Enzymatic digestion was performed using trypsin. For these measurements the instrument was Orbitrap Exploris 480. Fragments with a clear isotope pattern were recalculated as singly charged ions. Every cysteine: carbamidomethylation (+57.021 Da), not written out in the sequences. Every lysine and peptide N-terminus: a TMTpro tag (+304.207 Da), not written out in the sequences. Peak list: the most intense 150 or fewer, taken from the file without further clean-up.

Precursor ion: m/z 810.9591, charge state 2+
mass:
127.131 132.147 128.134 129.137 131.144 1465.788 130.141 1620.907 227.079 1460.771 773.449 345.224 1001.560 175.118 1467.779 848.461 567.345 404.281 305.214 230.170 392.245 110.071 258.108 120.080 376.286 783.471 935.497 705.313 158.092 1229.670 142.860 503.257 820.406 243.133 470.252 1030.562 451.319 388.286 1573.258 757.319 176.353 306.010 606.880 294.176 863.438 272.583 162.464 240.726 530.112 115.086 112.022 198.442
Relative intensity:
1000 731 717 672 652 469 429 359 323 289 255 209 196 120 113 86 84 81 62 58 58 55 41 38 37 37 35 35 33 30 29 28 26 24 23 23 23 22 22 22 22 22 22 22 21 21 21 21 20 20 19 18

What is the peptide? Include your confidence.
SLDLDSIIDAVR
ID confidence: 0.99

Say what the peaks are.
127.131 tag reporter | 132.147 tag reporter | 128.134 tag reporter | 129.137 tag reporter | 131.144 tag reporter | 130.141 tag reporter | 1620.907 prec | 773.449 y7 | 345.224 y3 | 1001.560 y9 | 175.118 y1 | 848.461 b5 | 305.214 tag ion | 392.245 b1 | 935.497 b6 | 158.092 y1-NH3 | 1229.670 y11 | 1030.562 b7-H2O

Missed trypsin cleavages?
None.

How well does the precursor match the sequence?
Theoretical m/z 810.9600; mass error -1.1 ppm.

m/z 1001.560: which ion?
The peak at m/z 1001.560 belongs to y9, i.e. the last 9 residues (LDSIIDAVR), charge 1+.